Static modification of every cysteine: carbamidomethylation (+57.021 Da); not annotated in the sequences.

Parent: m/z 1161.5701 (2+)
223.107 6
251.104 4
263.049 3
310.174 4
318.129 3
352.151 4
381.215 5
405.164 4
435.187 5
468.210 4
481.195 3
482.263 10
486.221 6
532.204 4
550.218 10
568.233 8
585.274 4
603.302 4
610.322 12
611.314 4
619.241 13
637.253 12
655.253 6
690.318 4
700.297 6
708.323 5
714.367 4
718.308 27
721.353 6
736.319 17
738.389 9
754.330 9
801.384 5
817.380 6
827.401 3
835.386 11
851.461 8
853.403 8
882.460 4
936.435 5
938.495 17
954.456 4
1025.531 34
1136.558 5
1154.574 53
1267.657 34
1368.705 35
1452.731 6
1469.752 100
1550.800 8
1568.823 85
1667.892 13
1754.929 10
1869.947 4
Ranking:
1) SYTTDSVVTTLQ[+0.9840]SSLQQTAYK (prob. 99%)
Modifications: deamidation on Q12 | Molecular formula: C100H160N24O39 | Calculated monoisotopic mass: 2321.1275 Da | Mass error: -0.8 ppm | Backbone bonds with an ion: 18 of 20 | Protein's organism: Ferrimicrobium acidiphilum | Measured neutral mass: 2321.126 Da | Residues whose order the peaks leave open: S1-Y2, Y20-K21
Labelled peaks:
  223.107 a2
  251.104 b2
  310.174 y2
  318.129 TTD internal
  352.151 b3
  381.215 y3
  405.164 TTDS internal
  435.187 b4-H2O
  481.195 YTTD internal
  482.263 y4
  550.218 b5-H2O
  568.233 b5
  610.322 y5
  637.253 b6-H2O
  655.253 b6
  721.353 y6-NH3
  736.319 b7-H2O
  738.389 y6
  754.330 b7
  835.386 b8-H2O
  851.461 y7
  853.403 b8
  936.435 b9-H2O
  938.495 y8
  1025.531 y9
  1136.558 y10-H2O
  1154.574 y10
  1267.657 y11
  1368.705 y12
  1452.731 y13-NH3
  1469.752 y13
  1550.800 y14-H2O
  1568.823 y14
  1667.892 y15
  1754.929 y16
  1869.947 y17

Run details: Sample from Ferrimicrobium acidiphilum DSM 19497. Digestion of the proteins employed trypsin. Instrument = Orbitrap Fusion; fragmentation = HCD.